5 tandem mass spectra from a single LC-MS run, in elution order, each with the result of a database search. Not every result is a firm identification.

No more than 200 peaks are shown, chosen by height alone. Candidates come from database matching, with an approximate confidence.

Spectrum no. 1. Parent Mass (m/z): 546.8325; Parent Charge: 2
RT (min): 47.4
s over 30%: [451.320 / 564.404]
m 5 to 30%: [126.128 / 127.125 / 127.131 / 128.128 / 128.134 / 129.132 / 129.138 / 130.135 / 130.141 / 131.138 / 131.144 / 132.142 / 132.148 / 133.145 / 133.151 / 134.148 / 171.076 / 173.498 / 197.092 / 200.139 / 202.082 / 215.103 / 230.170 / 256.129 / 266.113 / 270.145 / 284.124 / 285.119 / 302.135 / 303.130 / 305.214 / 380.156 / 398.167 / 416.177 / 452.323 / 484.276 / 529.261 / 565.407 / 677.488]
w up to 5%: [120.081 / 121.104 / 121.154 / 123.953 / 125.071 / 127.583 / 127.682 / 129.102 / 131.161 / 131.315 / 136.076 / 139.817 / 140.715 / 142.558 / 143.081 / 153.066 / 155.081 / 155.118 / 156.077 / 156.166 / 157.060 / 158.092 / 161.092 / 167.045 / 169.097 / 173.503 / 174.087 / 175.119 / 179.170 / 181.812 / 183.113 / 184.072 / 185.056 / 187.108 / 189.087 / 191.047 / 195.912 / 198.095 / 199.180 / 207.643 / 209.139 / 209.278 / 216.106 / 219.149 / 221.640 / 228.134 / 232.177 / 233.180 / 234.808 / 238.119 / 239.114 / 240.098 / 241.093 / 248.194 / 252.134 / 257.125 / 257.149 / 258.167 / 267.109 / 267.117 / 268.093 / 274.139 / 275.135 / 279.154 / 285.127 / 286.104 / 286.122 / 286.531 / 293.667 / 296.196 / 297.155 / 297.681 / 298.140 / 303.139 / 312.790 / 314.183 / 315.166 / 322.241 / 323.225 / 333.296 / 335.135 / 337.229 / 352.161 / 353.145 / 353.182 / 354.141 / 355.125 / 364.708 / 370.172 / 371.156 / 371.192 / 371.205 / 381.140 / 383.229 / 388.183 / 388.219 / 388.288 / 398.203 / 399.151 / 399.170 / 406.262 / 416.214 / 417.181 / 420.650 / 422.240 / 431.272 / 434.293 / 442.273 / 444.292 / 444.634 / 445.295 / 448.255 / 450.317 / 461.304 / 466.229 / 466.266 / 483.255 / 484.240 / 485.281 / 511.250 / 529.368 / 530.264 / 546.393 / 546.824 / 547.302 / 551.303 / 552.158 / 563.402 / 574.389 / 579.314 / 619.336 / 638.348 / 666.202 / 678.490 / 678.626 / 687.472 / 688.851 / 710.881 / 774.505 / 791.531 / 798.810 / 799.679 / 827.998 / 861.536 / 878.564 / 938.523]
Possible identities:
1) (+42.01)-ATSNLLK(+304.21) - 75%
2) something else - 25%
Peak labels:
| m/z | ion |
|---|---|
| 451.320 | y1 |
| 564.404 | y2 |
| 215.103 | b2 |
| 284.124 | b3-H2O |
| 398.167 | b4-H2O |
| 133.151 | reporter |
| 131.144 | reporter |
| 128.128 | reporter |
| 134.148 | reporter |
| 127.131 | reporter |
| 126.128 | reporter |
| 197.092 | b2-H2O |
| 130.135 | reporter |
| 129.138 | reporter |
| 303.130 | int(TSN) |
| 132.142 | reporter |
| 285.119 | int(TSN-H2O) |
| 677.488 | y3 |
| 132.148 | reporter |
| 202.082 | int(SN) |
| 130.141 | reporter |
| 129.132 | reporter |
| 529.261 | b5 |
| 128.134 | reporter |
| 133.145 | reporter |
| 127.125 | reporter |
| 452.323 | y1 M+1 |
| 305.214 | intact tag |
| 131.138 | reporter |
| 565.407 | y2 M+1 |
| 416.177 | b4 |
| 200.139 | int(NL-CO) |
| 302.135 | b3 |
| 171.076 | int(TS-H2O) |
| 315.166 | int(SNL) |
| 791.531 | y4 |
| 189.087 | int(TS) |
| 161.092 | int(TS-CO) |
| 416.214 | int(TSNL) |
| 774.505 | y4-NH3 |
| 878.564 | y5 |
| 228.134 | int(NL) |
| 187.108 | a2 |
| 216.106 | b2 M+1 |
| 678.490 | y3 M+1 |
| 399.170 | b4-H2O M+1 |
| 434.293 | y1-NH3 |
| 511.250 | b5-H2O |
| 861.536 | y5-NH3 |
| 530.264 | b5 M+1 |
| 184.072 | int(SN-H2O) |
| 285.127 | b3-H2O M+1 |
| 174.087 | int(SN-CO) |
| 546.393 | y2-H2O |
| 431.272 | y5-NH3++ |
| 286.122 | int(TSN-H2O) M+1 |
| 399.151 | b4-NH3 |
| 274.139 | a3 |
| 303.139 | b3 M+1 |
| 297.155 | int(SNL-H2O) |
| 417.181 | b4 M+1 |
| 388.183 | a4 |
| 198.095 | b2-H2O M+1 |

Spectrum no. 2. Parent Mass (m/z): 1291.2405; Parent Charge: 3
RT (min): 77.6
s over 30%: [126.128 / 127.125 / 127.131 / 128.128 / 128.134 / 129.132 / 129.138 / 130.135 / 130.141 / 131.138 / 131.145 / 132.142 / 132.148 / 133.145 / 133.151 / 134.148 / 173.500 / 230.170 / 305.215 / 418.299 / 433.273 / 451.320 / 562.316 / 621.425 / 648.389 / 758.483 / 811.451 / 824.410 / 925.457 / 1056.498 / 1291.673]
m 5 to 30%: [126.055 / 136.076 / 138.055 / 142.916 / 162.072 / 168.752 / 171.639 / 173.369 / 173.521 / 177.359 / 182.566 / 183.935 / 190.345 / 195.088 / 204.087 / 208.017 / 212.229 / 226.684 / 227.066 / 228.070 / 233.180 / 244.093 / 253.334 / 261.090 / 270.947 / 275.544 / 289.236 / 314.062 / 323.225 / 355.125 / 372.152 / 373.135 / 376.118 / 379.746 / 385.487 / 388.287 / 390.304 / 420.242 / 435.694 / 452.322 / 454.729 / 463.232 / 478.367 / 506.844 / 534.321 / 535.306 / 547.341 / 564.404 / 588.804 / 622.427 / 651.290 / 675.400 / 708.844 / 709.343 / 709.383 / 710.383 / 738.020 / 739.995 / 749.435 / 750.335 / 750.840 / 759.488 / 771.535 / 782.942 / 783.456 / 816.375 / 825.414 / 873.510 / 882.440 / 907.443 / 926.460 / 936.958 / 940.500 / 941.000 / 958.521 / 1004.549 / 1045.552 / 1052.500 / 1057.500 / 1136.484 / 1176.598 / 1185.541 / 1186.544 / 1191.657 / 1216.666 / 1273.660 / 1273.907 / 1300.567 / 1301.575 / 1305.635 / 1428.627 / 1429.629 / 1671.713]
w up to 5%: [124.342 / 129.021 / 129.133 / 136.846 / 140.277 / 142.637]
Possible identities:
1) (+304.21)-QEFDTMEDQAGDYTM(+15.99)LQDQEGDMDHGLK(+304.21) - 99%
Share of listed intensity explained: 71%; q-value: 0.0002
Peak labels:
| m/z | ion |
|---|---|
| 132.142 | reporter |
| 131.145 | reporter |
| 128.128 | reporter |
| 621.425 | y3 |
| 133.145 | reporter |
| 130.141 | reporter |
| 129.138 | reporter |
| 134.148 | reporter |
| 451.320 | y1 |
| 127.131 | reporter |
| 129.132 | reporter |
| 127.125 | reporter |
| 128.134 | reporter |
| 133.151 | reporter |
| 126.128 | reporter |
| 824.410 | b4 |
| 131.138 | reporter |
| 130.135 | reporter |
| 132.148 | reporter |
| 758.483 | y4 |
| 433.273 | b1 |
| 305.215 | intact tag |
| 1056.498 | b6 |
| 562.316 | b2 |
| 925.457 | b5 |
| 1185.541 | b7 |
| 379.746 | y4++ |
| 244.093 | int(DQ) |
| 825.414 | b4 M+1 |
| 564.404 | y2 |
| 622.427 | y3 M+1 |
| 708.844 | y10-NH3++ |
| 759.488 | y4 M+1 |
| 1301.575 | b8 M+1 |
| 355.125 | int(EDQ-H2O) |
| 709.383 | b3 |
| 1176.598 | y8 |
| 1300.567 | b8 |
| 1428.627 | b9 |
| 452.322 | y1 M+1 |
| 710.383 | b3 M+1 |
| 261.090 | int(ME) |
| 1004.549 | y6 |
| 709.343 | y10-NH3++ M+1 |
| 873.510 | y5 |
| 1305.635 | y9 |
| 1429.629 | b9 M+1 |
| 376.118 | int(MED) |
| 926.460 | b5 M+1 |
| 588.804 | y8++ |
| 373.135 | int(EDQ) |
| 534.321 | a2 |
| 136.076 | immonium Y |
| 907.443 | b5-H2O |
| 1057.500 | b6 M+1 |
| 195.088 | int(HG) |
| 372.152 | int(QDQ) |
| 1671.713 | b12 |
| 1186.544 | b7 M+1 |
| 129.133 | reporter |

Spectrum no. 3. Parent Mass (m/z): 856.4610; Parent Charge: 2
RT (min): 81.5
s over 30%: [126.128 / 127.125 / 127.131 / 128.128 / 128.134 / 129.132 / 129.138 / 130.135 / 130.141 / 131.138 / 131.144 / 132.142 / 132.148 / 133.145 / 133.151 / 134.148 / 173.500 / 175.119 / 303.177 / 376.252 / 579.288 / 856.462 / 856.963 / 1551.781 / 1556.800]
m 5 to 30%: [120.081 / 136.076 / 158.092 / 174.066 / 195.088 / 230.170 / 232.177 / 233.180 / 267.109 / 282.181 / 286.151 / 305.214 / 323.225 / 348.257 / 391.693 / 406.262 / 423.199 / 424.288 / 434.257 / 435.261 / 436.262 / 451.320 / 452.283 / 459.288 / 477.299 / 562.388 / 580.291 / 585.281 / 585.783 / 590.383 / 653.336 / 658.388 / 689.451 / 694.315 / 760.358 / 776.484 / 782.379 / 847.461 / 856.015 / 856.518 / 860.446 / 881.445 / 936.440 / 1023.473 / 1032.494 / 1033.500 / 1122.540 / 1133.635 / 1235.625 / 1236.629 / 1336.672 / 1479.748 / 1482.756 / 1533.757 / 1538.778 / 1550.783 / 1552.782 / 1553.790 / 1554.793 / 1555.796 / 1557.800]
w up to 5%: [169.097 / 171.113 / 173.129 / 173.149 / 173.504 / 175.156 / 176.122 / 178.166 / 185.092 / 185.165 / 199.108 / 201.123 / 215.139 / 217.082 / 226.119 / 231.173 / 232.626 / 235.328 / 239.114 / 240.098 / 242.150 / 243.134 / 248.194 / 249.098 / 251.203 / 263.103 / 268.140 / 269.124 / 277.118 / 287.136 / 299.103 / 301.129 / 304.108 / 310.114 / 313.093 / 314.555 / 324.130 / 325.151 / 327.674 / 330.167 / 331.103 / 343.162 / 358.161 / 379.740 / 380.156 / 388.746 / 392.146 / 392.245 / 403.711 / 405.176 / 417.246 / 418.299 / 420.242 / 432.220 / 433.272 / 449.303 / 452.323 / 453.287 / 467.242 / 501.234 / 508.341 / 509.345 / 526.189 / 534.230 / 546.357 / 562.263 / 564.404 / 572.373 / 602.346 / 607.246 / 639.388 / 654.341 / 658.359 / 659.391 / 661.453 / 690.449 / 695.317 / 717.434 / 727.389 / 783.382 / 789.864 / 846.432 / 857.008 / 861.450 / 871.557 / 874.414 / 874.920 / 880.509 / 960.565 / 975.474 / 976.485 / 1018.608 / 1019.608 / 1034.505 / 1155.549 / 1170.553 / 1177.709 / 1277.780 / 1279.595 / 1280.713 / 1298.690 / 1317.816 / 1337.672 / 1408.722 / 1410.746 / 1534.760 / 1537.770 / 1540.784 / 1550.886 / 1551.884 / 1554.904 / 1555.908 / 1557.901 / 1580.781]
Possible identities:
1) (+304.21)-ATIVSLEDFEQR - 99%
Share of listed intensity explained: 68%; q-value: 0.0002; Protein's organism: Rattus norvegicus
Peak labels:
| m/z | ion |
|---|---|
| 132.142 | reporter |
| 133.145 | reporter |
| 579.288 | y4 |
| 133.151 | reporter |
| 127.131 | reporter |
| 130.135 | reporter |
| 128.134 | reporter |
| 132.148 | reporter |
| 129.138 | reporter |
| 128.128 | reporter |
| 127.125 | reporter |
| 126.128 | reporter |
| 130.141 | reporter |
| 131.144 | reporter |
| 856.462 | p++ |
| 129.132 | reporter |
| 131.138 | reporter |
| 134.148 | reporter |
| 303.177 | y2 |
| 856.963 | p++ M+1 |
| 175.119 | y1 |
| 376.252 | b1 |
| 590.383 | b3 |
| 305.214 | intact tag |
| 477.299 | b2 |
| 348.257 | a1 |
| 689.451 | b4 |
| 694.315 | y5 |
| 776.484 | b5 |
| 580.291 | y4 M+1 |
| 286.151 | y2-NH3 |
| 1336.672 | y11 |
| 1122.540 | y9 |
| 1023.473 | y8 |
| 1133.635 | b8 |
| 120.081 | immonium F |
| 936.440 | y7 |
| 158.092 | y1-NH3 |
| 1236.629 | y10 M+1 |
| 847.461 | p-H2O++ |
| 1235.625 | y10 |
| 562.388 | a3 |
| 459.288 | b2-H2O |
| 277.118 | int(FE) |
| 432.220 | y3 |
| 1337.672 | y11 M+1 |
| 562.263 | y4-NH3 |
| 1018.608 | b7 |
| 695.317 | y5 M+1 |
| 871.557 | b6-H2O |
| 358.161 | int(LED) |
| 243.134 | int(LE) |
| 201.123 | int(SL) |
| 1280.713 | b9 |
| 690.449 | b4 M+1 |
| 449.303 | a2 |
| 572.373 | b3-H2O |
| 1019.608 | b7 M+1 |
| 173.129 | int(SL-CO) |
| 405.176 | int(FEQ) |
| 661.453 | a4 |
| 215.139 | int(TI) |
| 176.122 | y1 M+1 |
| 263.103 | int(DF) |
| 330.167 | int(SLE) |
| 392.146 | int(EDF) |

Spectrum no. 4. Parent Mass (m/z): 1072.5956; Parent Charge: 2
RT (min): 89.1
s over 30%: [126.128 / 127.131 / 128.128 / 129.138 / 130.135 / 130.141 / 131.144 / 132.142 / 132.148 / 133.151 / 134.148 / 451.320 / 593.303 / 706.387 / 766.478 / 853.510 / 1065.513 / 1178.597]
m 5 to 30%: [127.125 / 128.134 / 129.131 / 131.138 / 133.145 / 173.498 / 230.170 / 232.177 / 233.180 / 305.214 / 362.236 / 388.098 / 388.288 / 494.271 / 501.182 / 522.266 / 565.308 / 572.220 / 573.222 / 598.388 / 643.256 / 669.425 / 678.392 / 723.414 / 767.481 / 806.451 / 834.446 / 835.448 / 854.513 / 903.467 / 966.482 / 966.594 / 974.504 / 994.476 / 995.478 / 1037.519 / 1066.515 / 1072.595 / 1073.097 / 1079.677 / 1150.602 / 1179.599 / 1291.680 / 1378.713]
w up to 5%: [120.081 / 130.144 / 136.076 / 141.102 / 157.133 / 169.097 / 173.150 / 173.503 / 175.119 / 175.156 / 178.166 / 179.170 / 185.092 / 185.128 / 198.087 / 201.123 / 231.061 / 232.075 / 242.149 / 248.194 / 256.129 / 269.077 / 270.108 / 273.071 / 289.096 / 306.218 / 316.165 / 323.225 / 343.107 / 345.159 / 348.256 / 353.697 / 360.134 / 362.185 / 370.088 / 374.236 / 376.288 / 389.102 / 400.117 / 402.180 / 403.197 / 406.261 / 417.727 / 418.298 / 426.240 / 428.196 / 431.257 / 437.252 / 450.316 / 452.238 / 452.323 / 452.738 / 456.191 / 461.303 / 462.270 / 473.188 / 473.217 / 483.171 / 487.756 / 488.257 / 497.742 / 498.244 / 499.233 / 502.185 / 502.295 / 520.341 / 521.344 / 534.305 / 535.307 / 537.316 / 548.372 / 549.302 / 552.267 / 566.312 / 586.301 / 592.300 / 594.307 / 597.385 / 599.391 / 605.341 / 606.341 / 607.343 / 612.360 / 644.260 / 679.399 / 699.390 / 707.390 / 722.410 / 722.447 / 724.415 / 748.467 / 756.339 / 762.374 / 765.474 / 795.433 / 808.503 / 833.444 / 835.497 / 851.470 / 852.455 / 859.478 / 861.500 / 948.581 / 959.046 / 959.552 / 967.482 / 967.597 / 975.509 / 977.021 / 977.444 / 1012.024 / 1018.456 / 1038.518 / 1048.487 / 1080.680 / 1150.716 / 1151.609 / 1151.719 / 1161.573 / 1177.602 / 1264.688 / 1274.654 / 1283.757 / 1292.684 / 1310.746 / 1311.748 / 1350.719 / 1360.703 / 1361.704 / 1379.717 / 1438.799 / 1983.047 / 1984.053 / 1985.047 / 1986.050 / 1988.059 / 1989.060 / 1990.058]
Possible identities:
1) (+304.21)-GC(+57.02)ALQC(+57.02)AILSPAFK(+304.21) - 99%
Share of listed intensity explained: 85%; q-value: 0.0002
Peak labels:
| m/z | ion |
|---|---|
| 134.148 | reporter |
| 129.138 | reporter |
| 132.142 | reporter |
| 766.478 | y4 |
| 131.144 | reporter |
| 127.131 | reporter |
| 133.151 | reporter |
| 130.135 | reporter |
| 128.128 | reporter |
| 126.128 | reporter |
| 451.320 | y1 |
| 132.148 | reporter |
| 130.141 | reporter |
| 706.387 | b4 |
| 1065.513 | b7 |
| 593.303 | b3 |
| 853.510 | y5 |
| 1178.597 | b8 |
| 834.446 | b5 |
| 598.388 | y2 |
| 128.134 | reporter |
| 129.131 | reporter |
| 994.476 | b6 |
| 133.145 | reporter |
| 522.266 | b2 |
| 131.138 | reporter |
| 305.214 | intact tag |
| 966.594 | y6 |
| 127.125 | reporter |
| 1291.680 | b9 |
| 767.481 | y4 M+1 |
| 1072.595 | p++ |
| 565.308 | a3 |
| 362.236 | b1 |
| 1378.713 | b10 |
| 1179.599 | b8 M+1 |
| 678.392 | a4 |
| 1066.515 | b7 M+1 |
| 1073.097 | p++ M+1 |
| 966.482 | a6 |
| 494.271 | a2 |
| 854.513 | y5 M+1 |
| 1037.519 | a7 |
| 1150.602 | a8 |
| 669.425 | y3 |
| 995.478 | b6 M+1 |
| 835.448 | b5 M+1 |
| 806.451 | a5 |
| 1079.677 | y7 |
| 1292.684 | b9 M+1 |
| 473.217 | int(C(+57.02)ALQ) |
| 707.390 | b4 M+1 |
| 345.159 | int(C(+57.02)AL) |
| 452.323 | y1 M+1 |
| 1379.717 | b10 M+1 |
| 594.307 | b3 M+1 |
| 599.391 | y2 M+1 |
| 1360.703 | b10-H2O |
| 967.597 | y6 M+1 |
| 1361.704 | b10-H2O M+1 |
| 232.075 | int(C(+57.02)A) |
| 967.482 | a6 M+1 |
| 1150.716 | y8 |
| 360.134 | int(QC(+57.02)A) |
| 1350.719 | a10 |
| 1310.746 | y9 |
| 748.467 | y4-H2O |
| 120.081 | immonium F |
| 1151.719 | y8 M+1 |
| 169.097 | int(PA) |
| 402.180 | int(LQC(+57.02)) |
| 835.497 | y5-H2O |
| 1080.680 | y7 M+1 |
| 1438.799 | y10 |
| 316.165 | int(PAF) |
| 289.096 | int(QC(+57.02)) |
| 1274.654 | b9-NH3 |
| 256.129 | int(SPA) |
| 185.128 | int(AL) |
| 242.149 | int(LQ) |
| 201.123 | int(LS) |
| 141.102 | int(PA-CO) |
| 157.133 | int(AL-CO) |
| 1151.609 | a8 M+1 |
| 1038.518 | a7 M+1 |
| 1311.748 | y9 M+1 |
| 1161.573 | b8-NH3 |
| 977.444 | b6-NH3 |
| 948.581 | y6-H2O |
| 130.144 | reporter |
| 566.312 | a3 M+1 |
| 679.399 | a4 M+1 |
| 306.218 | intact tag M+1 |
| 185.092 | int(SP) |
| 403.197 | int(SPAF) |
| 1048.487 | b7-NH3 |

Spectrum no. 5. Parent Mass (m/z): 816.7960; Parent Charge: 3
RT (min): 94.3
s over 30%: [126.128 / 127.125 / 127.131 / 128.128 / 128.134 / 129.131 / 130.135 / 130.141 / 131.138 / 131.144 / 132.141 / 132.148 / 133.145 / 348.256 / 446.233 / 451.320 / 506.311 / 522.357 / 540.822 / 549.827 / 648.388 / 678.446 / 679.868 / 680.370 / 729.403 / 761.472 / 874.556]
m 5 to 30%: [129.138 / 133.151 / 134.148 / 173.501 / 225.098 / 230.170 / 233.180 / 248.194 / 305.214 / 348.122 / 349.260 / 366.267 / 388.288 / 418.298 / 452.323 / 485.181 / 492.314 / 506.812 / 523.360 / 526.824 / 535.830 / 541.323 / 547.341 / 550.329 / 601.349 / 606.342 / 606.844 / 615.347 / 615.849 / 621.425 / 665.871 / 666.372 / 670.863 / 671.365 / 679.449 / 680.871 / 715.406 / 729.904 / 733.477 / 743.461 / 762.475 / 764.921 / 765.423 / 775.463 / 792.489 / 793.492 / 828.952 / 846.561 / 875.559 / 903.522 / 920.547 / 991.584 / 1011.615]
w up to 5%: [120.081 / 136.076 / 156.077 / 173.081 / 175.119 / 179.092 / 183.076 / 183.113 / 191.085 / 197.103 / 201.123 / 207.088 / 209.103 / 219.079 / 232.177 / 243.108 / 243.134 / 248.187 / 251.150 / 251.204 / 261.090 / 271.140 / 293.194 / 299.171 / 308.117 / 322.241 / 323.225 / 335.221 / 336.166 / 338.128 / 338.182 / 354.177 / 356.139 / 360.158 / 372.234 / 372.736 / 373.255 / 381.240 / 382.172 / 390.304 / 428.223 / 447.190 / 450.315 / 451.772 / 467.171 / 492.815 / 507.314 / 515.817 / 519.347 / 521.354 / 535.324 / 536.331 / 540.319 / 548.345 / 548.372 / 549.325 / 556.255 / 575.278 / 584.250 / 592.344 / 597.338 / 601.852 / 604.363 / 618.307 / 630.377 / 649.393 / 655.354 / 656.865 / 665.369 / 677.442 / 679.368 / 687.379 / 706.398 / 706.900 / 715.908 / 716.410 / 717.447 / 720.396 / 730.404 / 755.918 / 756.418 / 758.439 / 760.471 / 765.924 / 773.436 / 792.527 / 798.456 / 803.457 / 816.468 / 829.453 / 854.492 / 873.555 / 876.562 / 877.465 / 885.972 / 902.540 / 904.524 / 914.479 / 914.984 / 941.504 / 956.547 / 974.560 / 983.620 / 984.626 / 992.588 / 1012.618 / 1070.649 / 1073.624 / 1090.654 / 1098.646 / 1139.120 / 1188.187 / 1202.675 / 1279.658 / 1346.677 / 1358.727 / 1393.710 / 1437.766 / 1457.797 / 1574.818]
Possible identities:
1) (+304.21)-LETLLHSMEVAQNGVAK(+304.21) - 99%
Share of listed intensity explained: 79%; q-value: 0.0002; Protein's organism: Rattus norvegicus
Peak labels:
| m/z | ion |
|---|---|
| 679.868 | b9++ |
| 874.556 | b5 |
| 549.827 | b7++ |
| 522.357 | y2 |
| 761.472 | b4 |
| 506.311 | b6++ |
| 451.320 | y1 |
| 540.822 | b7-H2O++ |
| 133.145 | reporter |
| 680.370 | b9++ M+1 |
| 129.131 | reporter |
| 130.141 | reporter |
| 131.138 | reporter |
| 128.128 | reporter |
| 127.125 | reporter |
| 128.134 | reporter |
| 678.446 | y4 |
| 132.148 | reporter |
| 131.144 | reporter |
| 127.131 | reporter |
| 126.128 | reporter |
| 729.403 | b10++ |
| 132.141 | reporter |
| 648.388 | b3 |
| 130.135 | reporter |
| 129.138 | reporter |
| 133.151 | reporter |
| 606.342 | b8-H2O++ |
| 550.329 | b7++ M+1 |
| 134.148 | reporter |
| 792.489 | y5 |
| 541.323 | b7-H2O++ M+1 |
| 991.584 | y7 |
| 875.559 | b5 M+1 |
| 615.347 | b8++ |
| 506.812 | b6++ M+1 |
| 762.475 | b4 M+1 |
| 305.214 | intact tag |
| 418.298 | b1 |
| 621.425 | y3 |
| 606.844 | b8-H2O++ M+1 |
| 670.863 | b9-H2O++ |
| 729.904 | b10++ M+1 |
| 920.547 | y6 |
| 764.921 | b11++ |
| 485.181 | int(HSME) |
| 225.098 | int(HS) |
| 547.341 | b2 |
| 523.360 | y2 M+1 |
| 903.522 | y6-NH3 |
| 615.849 | b8++ M+1 |
| 1011.615 | b6 |
| 743.461 | b4-H2O |
| 765.423 | b11++ M+1 |
| 679.449 | y4 M+1 |
| 733.477 | a4 |
| 680.871 | b9++ M+2 |
| 846.561 | a5 |
| 828.952 | b12++ |
| 452.323 | y1 M+1 |
| 793.492 | y5 M+1 |
| 671.365 | b9-H2O++ M+1 |
| 775.463 | y5-NH3 |
| 601.349 | y9-H2O++ |
| 348.122 | int(SME) |
| 630.377 | b3-H2O |
| 720.396 | b10-H2O++ |
| 974.560 | y7-NH3 |
| 207.088 | int(HS-H2O) |
| 983.620 | a6 |
| 251.150 | int(LH) |
| 390.304 | a1 |
| 1358.727 | b9 |
| 992.588 | y7 M+1 |
| 191.085 | int(SM-CO) |
| 904.524 | y6-NH3 M+1 |
| 730.404 | b10++ M+2 |
| 649.393 | b3 M+1 |
| 1090.654 | y8 |
| 877.465 | b13-NH3++ |
| 271.140 | int(NGV) |
| 1437.766 | y11 |
| 447.190 | int(SMEV) |
| 876.562 | b5 M+2 |
| 219.079 | int(SM) |
| 338.128 | int(HSM-H2O) |
| 1098.646 | b7 |
| 360.158 | int(MEV) |
| 829.453 | b12++ M+1 |
| 756.418 | b11-H2O++ M+1 |
| 356.139 | int(HSM) |
| 601.852 | y9-H2O++ M+1 |
| 755.918 | b11-H2O++ |
| 261.090 | int(ME) |
| 1457.797 | b10 |
| 765.924 | b11++ M+2 |
| 243.108 | int(QN) |
| 197.103 | int(HS-CO) |
| 1073.624 | y8-NH3 |
| 885.972 | b13++ |
| 507.314 | b6++ M+2 |
| 1574.818 | y12 |
| 548.345 | b2 M+1 |
| 914.479 | b14++ |
| 984.626 | a6 M+1 |
| 338.182 | int(LHS) |
| 1202.675 | y9-NH3 |
| 1012.618 | b6 M+1 |
| 1070.649 | a7 |
| 519.347 | a2 |
| 299.171 | int(VAQ) |

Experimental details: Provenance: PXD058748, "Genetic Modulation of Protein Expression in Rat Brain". The analysed material came from Rattus norvegicus. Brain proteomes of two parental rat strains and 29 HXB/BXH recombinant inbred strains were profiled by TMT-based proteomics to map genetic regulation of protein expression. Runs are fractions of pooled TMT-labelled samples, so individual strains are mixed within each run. Recorded for this sample: material: whole brain. Protein digestion was performed with trypsin. MS instrument: Orbitrap Fusion | fragmentation: HCD.